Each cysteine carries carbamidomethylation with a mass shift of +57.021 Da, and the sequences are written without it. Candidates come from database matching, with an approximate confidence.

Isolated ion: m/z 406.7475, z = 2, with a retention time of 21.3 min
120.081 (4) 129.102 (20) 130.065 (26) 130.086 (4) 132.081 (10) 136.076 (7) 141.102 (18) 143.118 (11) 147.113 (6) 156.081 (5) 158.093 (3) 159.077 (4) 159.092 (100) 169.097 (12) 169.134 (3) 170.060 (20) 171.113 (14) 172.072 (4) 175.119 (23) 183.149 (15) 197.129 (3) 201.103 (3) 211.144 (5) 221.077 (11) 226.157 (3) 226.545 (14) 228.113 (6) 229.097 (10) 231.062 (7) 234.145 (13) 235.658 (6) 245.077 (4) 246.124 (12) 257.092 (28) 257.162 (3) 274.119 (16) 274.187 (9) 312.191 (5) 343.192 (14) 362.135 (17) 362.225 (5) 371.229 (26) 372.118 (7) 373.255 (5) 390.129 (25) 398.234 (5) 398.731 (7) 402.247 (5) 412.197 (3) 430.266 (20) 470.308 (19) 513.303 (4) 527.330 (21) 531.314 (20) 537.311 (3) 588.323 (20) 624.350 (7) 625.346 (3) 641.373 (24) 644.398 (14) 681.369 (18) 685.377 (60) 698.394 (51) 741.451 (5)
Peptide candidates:
- APITPVSK [0.95]
Modified residues: none | Chemical formula: C37H65N9O11 | Calculated monoisotopic mass: 811.4804 Da | Mass error: +0.1 ppm | Share of listed intensity explained: 19% | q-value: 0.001 | From protein: Branched-chain amino acid ABC transporter substrate-binding protein (CBS1_05025, A0ABX5QS27) | Location: 271-278 | Neutral mass: 811.480 Da | Specificity: one end was not made by the enzyme | Order not shown by the fragments: P5-V6
Identified fragments: 129.102 (y1-H2O), 130.086 (y1-NH3), 141.102 (a2), 147.113 (y1), 169.097 (b2), 234.145 (y2), 362.225 (y7-H2O^2), 371.229 (y7^2), 398.234 (prec-NH3^2), 430.266 (y4), 513.303 (y5-H2O), 531.314 (y5), 644.398 (y6), 741.451 (y7)

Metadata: The sample comes from Fervidobacterium changbaicum. Recorded for this sample: strain: CBS-1; genome: CP026721. The digestion used trypsin. Acquisition was done on Orbitrap Exploris 480.